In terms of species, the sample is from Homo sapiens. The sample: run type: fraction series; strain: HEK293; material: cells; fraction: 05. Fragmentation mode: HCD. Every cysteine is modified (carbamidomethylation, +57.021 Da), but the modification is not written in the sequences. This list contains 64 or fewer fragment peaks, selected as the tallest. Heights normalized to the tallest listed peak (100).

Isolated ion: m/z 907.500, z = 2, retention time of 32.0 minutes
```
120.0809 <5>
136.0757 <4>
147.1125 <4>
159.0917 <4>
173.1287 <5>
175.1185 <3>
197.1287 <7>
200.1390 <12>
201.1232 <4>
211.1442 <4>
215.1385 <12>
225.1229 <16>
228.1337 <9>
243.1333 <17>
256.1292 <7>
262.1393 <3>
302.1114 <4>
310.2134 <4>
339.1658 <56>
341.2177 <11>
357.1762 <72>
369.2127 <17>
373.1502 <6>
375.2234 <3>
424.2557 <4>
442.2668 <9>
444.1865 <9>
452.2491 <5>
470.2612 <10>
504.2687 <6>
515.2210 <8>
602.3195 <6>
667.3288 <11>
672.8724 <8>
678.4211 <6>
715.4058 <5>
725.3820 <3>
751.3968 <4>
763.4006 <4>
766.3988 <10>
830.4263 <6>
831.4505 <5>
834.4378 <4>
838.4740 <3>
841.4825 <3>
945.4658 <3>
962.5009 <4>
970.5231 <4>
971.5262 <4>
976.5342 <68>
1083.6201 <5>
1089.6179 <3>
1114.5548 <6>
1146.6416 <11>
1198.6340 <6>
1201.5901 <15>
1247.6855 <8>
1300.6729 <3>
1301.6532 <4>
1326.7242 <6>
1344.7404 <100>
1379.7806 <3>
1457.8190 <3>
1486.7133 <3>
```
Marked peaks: 147.1125 = y1 +K, 262.1393 = y2 +N[+0.9840], 375.2234 = y3 +L, 504.2687 = y4 +E, 667.3288 = y5 +Y, 766.3988 = y6 +V, 976.5342 = y8 +PI, 1089.6179 = y9 +I, 1146.6416 = y10 +G, 1247.6855 = y11 +T, 1344.7404 = y12 +P, 672.8724 = y12²⁺, 1457.8190 = y13 +L, 243.1333 = b2 +EL, 357.1762 = b3 +N, 470.2612 = b4 +L, 725.3820 = b7 +PTG, 838.4740 = b8 +I, 1326.7242 = y12-H2O, 225.1229 = b2-H2O, 339.1658 = b3-H2O, 452.2491 = b4-H2O, 215.1385 = a2, 442.2668 = a4, 200.1390 = internal LN-CO, 211.1442 = internal LP, 228.1337 = internal LN, 256.1292 = internal PTG, 310.2134 = internal PIV, 341.2177 = internal LNL, 369.2127 = internal LPTG, 602.3195 = internal PIVYE, 715.4058 = internal PIVYEL, 136.0757 = imm Y
Call: ELNLPTGIPIVYELN[+0.9840]K - 99%
Monoisotopic mass: 1812.9873 Da | Source protein: Phosphoglycerate mutase 2 (PGAM2, P15259) | Location: 207-222 | Measured neutral mass: 1812.985 Da | Residues whose order the peaks leave open: E1-L2, P9-I10